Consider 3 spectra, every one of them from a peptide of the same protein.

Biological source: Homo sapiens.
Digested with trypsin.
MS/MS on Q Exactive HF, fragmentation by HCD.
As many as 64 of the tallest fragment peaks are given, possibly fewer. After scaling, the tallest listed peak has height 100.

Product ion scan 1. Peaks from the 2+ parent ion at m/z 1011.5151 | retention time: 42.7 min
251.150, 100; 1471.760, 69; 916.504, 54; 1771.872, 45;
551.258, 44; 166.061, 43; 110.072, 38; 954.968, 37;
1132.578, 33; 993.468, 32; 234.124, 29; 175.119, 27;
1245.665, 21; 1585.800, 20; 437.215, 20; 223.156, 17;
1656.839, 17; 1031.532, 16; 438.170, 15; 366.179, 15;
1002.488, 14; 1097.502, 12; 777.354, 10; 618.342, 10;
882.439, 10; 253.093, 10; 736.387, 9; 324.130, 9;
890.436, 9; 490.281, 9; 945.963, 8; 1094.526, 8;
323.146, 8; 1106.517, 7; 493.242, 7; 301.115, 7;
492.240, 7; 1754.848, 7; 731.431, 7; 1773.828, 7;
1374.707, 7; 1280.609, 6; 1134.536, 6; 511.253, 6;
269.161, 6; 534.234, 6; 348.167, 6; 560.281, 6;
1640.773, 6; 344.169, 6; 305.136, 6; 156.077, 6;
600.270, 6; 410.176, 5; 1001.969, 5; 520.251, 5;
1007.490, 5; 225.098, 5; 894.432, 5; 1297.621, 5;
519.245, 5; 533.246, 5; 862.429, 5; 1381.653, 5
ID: IHN(deam)ANPELTDGQIQAMLR (confidence 0.99)
Explained peaks: Imm-H = 110.07 | y1 = 175.12 | a2 = 223.16 | internal-HN(deam)-CO = 225.10 | b2 = 251.15 | internal-HN(deam) = 253.09 | internal-N(deam)AN = 301.12 | internal-HN(deam)A = 324.13 | b3-H2O = 348.17 | b3 = 366.18 | b4 = 437.22 | y4 = 490.28 | b5-H2O = 533.25 | b5-NH3 = 534.23 | b5 = 551.26 | y5 = 618.34 | y6 = 731.43 | y13 2+ = 736.39 | b7 = 777.35 | b8 = 890.44 | y8 = 916.50 | y17-H2O 2+ = 945.96 | y17 2+ = 954.97 | y9 = 1031.53 | b10 = 1106.52 | y10 = 1132.58 | y11 = 1245.67 | y12 = 1374.71 | y13 = 1471.76 | y14 = 1585.80 | y15 = 1656.84 | y16-NH3 = 1754.85 | y16 = 1771.87

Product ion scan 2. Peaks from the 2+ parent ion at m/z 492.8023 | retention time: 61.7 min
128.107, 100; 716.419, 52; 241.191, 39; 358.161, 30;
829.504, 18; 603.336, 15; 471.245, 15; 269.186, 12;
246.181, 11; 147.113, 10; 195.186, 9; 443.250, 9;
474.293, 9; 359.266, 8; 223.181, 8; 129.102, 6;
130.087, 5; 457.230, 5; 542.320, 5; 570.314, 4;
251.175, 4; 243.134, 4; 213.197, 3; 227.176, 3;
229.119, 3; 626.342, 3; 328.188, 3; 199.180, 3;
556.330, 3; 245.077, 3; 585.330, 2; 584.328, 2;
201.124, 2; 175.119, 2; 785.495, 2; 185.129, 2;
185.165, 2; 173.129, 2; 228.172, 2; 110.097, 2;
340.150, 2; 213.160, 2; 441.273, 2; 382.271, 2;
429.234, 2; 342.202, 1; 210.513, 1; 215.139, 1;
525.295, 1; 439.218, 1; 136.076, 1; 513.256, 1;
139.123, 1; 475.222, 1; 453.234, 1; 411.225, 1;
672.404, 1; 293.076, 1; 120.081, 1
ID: (ac)-LLLEDLVK (confidence 0.85)
Explained peaks: a1 = 128.11 | y1-H2O = 129.10 | y1-NH3 = 130.09 | y1 = 147.11 | internal-LV-CO = 185.17 | internal-LL-CO = 199.18 | internal-DL-CO = 201.12 | internal-LV = 213.16 | internal-LE-CO = 215.14 | internal-LL = 227.18 | y2-H2O = 228.17 | internal-DL = 229.12 | a2 = 241.19 | internal-LE = 243.13 | internal-ED = 245.08 | y2 = 246.18 | b2-H2O = 251.18 | b2 = 269.19 | internal-DLV = 328.19 | internal-LED-H2O = 340.15 | internal-LED = 358.16 | y3 = 359.27 | b3 = 382.27 | internal-EDLV = 457.23 | internal-LLED = 471.25 | y4 = 474.29 | y5-H2O = 585.33 | y5 = 603.34 | b5 = 626.34 | y6 = 716.42 | y7 = 829.50

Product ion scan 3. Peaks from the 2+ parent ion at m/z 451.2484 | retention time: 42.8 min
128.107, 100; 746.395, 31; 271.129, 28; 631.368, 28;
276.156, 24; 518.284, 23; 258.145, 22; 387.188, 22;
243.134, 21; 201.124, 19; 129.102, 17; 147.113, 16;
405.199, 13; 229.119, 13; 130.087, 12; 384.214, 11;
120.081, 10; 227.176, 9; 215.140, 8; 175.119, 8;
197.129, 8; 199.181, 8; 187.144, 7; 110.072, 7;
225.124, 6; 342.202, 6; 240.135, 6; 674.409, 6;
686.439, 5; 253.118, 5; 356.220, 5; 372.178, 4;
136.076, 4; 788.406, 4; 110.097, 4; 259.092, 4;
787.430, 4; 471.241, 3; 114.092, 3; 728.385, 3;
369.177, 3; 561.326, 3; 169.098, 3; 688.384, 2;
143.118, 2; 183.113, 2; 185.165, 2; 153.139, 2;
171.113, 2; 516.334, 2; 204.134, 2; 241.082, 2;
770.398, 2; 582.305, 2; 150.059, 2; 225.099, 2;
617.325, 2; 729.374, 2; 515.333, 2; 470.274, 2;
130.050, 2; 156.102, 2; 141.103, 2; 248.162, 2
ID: (ac)-LDLLEEK (confidence 0.85)
Explained peaks: a1 = 128.11 | y1-H2O = 129.10 | y1-NH3 = 130.09 | y1 = 147.11 | b1 = 156.10 | internal-LL-CO = 199.18 | internal-DL-CO = 201.12 | internal-LL = 227.18 | internal-DL = 229.12 | internal-EE-H2O = 241.08 | a2 = 243.13 | b2-H2O = 253.12 | y2-H2O = 258.15 | internal-EE = 259.09 | b2 = 271.13 | y2 = 276.16 | internal-DLL = 342.20 | a3 = 356.22 | internal-LEE = 372.18 | b3 = 384.21 | y3-H2O = 387.19 | y3 = 405.20 | y4 = 518.28 | y5 = 631.37 | y6-H2O = 728.39 | y6-NH3 = 729.37 | y6 = 746.40

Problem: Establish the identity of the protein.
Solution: Acetyl-CoA carboxylase 1 (ACACA, Q13085).